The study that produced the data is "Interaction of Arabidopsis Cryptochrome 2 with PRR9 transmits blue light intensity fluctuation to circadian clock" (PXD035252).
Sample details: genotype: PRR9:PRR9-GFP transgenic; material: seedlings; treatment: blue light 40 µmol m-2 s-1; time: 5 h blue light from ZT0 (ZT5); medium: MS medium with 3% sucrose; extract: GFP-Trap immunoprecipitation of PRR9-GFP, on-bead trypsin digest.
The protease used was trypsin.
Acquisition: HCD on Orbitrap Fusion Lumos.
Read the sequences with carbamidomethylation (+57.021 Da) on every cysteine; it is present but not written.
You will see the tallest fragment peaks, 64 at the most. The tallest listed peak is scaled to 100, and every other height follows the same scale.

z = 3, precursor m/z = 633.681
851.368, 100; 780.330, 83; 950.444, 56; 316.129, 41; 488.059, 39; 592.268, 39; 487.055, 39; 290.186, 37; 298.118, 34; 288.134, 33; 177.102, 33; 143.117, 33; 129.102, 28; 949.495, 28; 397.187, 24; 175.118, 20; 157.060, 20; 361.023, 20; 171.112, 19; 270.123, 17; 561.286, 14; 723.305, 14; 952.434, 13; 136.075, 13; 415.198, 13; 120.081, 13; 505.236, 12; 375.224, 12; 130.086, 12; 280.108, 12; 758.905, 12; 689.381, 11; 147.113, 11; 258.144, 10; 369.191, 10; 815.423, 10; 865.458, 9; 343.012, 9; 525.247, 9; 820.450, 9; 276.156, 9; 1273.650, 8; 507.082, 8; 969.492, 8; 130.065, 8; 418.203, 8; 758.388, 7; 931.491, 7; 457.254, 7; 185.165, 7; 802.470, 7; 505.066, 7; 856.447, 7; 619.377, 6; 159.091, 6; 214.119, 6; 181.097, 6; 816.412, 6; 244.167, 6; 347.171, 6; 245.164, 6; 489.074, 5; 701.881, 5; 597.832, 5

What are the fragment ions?
147.11 y1
276.16 y2
375.22 y3
561.29 y5
689.38 y6
802.47 y7
1273.65 y11
815.42 y14++
171.11 b2
969.49 b9
129.10 y1-H2O
130.09 y1-NH3
258.14 y2-H2O
457.25 y8-NH3++
856.45 y15-NH3++
143.12 a2

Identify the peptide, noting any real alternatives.
* GLVNNKDLDQLKADVEK (confidence 0.90)

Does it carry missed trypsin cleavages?
2: after K6 and K12.

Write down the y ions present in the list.
y1, y2, y3, y5, y6, y7, y11 and y14.

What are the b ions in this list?
b2 and b9.

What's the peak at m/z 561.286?
At m/z 561.286: y5, corresponding to the last 5 residues (ADVEK), charge 1+.